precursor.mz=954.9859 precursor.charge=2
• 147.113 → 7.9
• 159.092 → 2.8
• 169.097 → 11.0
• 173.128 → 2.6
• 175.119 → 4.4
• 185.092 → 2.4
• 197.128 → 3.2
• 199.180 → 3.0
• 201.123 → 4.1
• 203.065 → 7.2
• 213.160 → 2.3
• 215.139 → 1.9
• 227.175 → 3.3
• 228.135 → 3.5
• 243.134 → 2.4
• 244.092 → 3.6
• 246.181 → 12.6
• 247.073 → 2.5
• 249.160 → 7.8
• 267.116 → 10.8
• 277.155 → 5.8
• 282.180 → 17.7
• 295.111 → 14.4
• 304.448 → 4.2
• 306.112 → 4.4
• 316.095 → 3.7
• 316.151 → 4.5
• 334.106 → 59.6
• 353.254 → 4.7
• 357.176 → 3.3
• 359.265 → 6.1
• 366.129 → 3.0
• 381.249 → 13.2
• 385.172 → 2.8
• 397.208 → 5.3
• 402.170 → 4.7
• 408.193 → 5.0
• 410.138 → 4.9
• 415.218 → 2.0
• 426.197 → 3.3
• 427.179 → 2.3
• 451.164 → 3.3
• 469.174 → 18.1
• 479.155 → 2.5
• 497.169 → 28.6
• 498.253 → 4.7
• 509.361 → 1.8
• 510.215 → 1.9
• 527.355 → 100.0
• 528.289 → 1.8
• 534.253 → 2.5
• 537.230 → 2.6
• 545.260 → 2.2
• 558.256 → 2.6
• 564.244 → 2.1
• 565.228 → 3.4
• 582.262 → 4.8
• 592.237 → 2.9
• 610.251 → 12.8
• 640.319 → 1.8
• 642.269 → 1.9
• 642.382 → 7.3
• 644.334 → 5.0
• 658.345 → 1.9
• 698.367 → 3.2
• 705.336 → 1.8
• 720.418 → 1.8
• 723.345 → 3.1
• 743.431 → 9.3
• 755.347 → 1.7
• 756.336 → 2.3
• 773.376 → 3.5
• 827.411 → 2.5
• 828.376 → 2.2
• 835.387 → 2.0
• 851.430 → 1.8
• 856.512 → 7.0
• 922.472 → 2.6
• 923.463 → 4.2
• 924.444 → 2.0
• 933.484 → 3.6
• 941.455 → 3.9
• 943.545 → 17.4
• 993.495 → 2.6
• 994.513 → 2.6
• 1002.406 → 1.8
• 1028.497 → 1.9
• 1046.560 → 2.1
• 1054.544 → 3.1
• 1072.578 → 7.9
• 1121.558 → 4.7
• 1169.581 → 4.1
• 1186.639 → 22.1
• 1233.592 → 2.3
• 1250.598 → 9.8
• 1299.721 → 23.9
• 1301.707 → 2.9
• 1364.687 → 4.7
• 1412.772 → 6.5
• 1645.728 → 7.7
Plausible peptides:
* SDMYILNESLTDPAIVK (99%)
PTMs: none | Elemental formula: C84H137N19O29S | Explained intensity: 75% | Bond coverage: 14 of 16 | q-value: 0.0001 | Source protein: Exosome complex component 10 (EXOSC10, Q01780) | Precursor neutral mass: 1907.957 Da | Residues the ladder does not order: S1-D2, P13-A14
Annotated peaks: y1 +K 147.11; y2 +V 246.18; y3 +I 359.27; y5 +PA 527.36; y6 +D 642.38; y7 +T 743.43; y8 +L 856.51; y9 +S 943.55; y10 +E 1072.58; y11 +N 1186.64; y12 +L 1299.72; b2 +SD 203.07; b3 +M 334.11; b4 +Y 497.17; b5 +I 610.25; b6 +L 723.35; y10-NH3^2 528.29; b3-H2O 316.10; b4-H2O 479.16; b5-H2O 592.24; b6-H2O 705.34; a3 306.11; a4 469.17; a5 582.26; int(PA) 169.10; int(SL-CO) 173.13; int(LT-H2O) 197.13; int(IL-CO) 199.18; int(SL) 201.12; int(IV) 213.16; int(LT) 215.14; int(IL) 227.18; int(LN) 228.14; int(NE) 244.09; int(DM) 247.07; int(YI-CO) 249.16; int(MY-CO) 267.12; int(YI) 277.16; int(PAI) 282.18; int(MY) 295.11; int(LNE) 357.18; int(PAIV) 381.25; int(TDPA) 385.17; int(DPAI) 397.21; int(MYI) 408.19; int(DMY) 410.14

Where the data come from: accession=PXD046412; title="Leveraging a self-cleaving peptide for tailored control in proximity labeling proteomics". The sample is from Homo sapiens. Sample conditions: material: cells; extract: streptavidin pull-down of biotinylated proteins. Digestion enzyme: trypsin. Instrument used: Q Exactive HF. Fragments with a clear isotope pattern were recalculated as singly charged ions.